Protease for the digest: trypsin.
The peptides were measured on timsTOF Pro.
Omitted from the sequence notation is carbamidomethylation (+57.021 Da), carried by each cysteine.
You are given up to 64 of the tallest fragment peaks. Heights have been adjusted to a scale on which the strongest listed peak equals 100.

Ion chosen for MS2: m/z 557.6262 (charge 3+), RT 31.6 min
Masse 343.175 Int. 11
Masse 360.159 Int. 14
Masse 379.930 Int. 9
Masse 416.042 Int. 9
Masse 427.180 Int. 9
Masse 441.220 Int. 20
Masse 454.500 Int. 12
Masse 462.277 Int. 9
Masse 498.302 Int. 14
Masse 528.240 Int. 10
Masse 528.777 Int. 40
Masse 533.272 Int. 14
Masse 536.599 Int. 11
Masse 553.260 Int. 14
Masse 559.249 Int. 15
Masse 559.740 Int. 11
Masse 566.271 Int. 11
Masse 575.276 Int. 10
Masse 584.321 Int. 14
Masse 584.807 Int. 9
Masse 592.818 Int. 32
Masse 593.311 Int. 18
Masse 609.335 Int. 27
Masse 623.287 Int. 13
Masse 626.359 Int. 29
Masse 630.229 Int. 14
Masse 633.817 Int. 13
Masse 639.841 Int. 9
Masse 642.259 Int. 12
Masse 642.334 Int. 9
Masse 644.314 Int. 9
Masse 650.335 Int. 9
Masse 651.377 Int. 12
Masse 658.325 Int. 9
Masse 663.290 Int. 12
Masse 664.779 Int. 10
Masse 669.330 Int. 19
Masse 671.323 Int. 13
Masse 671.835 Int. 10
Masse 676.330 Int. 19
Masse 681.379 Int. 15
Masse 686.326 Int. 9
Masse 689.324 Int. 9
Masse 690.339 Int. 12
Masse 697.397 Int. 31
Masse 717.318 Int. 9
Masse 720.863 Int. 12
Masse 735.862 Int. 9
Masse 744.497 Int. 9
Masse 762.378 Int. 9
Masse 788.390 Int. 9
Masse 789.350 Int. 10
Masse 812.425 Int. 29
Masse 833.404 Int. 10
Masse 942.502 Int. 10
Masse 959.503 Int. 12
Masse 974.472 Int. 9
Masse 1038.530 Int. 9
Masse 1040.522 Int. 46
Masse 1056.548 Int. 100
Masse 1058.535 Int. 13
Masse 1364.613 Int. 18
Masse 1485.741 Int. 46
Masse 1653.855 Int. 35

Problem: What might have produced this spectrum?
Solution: GKWDKPFDAQLTHK (confident, 99%)

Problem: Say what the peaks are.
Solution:
ion	m/z
y4	498.30
y9^2	528.78
internal-PFDAQ	559.25
y10^2	592.82
y5-NH3	609.34
y5	626.36
y11^2	650.34
y6	697.40
y7	812.43
y8	959.50
b8	974.47
y9-H2O	1038.53
y9	1056.55
y12	1485.74

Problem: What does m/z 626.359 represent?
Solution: The peak at m/z 626.359 is the ion y5, which here means the last 5 residues (QLTHK), charge 1+.

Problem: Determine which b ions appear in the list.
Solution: b8.